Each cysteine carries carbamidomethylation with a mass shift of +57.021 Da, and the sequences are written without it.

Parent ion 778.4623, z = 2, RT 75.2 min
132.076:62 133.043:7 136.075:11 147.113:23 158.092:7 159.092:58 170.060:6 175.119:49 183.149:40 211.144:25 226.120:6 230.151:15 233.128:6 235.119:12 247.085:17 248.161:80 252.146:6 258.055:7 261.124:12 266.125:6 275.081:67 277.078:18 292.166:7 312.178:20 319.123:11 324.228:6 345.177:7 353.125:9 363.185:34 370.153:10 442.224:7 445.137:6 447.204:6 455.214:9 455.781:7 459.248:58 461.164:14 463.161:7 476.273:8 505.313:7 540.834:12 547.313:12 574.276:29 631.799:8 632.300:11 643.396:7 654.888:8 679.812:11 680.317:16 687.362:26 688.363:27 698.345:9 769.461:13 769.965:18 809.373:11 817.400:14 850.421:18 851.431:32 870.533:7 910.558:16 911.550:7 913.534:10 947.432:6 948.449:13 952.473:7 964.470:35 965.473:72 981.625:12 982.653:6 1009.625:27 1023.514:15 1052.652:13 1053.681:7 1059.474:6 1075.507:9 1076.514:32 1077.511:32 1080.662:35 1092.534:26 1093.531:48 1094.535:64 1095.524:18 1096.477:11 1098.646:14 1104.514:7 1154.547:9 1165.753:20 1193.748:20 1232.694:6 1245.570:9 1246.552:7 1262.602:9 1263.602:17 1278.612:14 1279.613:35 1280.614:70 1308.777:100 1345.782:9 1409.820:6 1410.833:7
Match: PILYRPVAVALDTK (confidence 0.99)
Mods: none
Mass error: -2.1 ppm
Cleavages seen: 9 of 13
Protein match: Pyruvate kinase PKM (PKM, P14618)
Position in protein: 102-115
Species: Homo sapiens
Peptide ends: one end was not made by the enzyme
Explained peaks: 136.075 imm(Y) | 147.113 y1 | 183.149 a2 | 211.144 b2 | 230.151 y2-H2O | 248.161 y2 | 324.228 b3 | 345.177 y3-H2O | 363.185 y3 | 455.781 b8^2 | 459.248 y4-NH3 | 476.273 y4 | 505.313 b9^2 | 540.834 b10^2 | 547.313 y5 | 643.396 b5 | 654.888 b12^2 | 769.461 precursor-H2O^2 | 769.965 precursor-NH3^2 | 910.558 b8 | 913.534 y9 | 981.625 a9 | 1009.625 b9 | 1080.662 b10 | 1165.753 a11 | 1193.748 b11 | 1232.694 y11 | 1308.777 b12 | 1345.782 y12 | 1409.820 b13 | 1410.833 b13+i

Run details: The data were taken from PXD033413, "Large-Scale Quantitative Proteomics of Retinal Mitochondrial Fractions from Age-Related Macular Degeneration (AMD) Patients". The material is from Homo sapiens. The peptides come from proteins digested with trypsin. Recorded on Orbitrap Fusion Lumos.